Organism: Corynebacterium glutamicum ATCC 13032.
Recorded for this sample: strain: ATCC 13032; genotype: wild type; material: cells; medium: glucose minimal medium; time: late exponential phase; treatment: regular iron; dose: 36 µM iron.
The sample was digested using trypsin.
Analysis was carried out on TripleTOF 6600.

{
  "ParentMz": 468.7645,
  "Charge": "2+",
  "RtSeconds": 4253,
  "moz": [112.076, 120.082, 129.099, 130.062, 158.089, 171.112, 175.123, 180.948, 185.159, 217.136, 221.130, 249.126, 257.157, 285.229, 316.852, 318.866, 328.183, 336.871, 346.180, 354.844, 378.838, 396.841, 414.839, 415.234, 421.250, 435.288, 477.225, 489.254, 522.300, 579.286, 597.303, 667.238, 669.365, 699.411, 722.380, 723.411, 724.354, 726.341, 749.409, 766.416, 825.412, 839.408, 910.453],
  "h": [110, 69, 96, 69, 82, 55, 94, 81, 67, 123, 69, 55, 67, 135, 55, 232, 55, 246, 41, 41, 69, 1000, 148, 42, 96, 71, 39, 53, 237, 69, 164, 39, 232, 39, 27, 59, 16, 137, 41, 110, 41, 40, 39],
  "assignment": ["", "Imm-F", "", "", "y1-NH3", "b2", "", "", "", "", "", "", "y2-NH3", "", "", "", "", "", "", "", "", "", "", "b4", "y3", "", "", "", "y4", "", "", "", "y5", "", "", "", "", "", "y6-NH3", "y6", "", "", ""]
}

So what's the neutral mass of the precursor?
M = (m/z − 1.00728) × 2 = 935.514 Da.

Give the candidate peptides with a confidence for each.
{"GIPFTFVR": "90%"}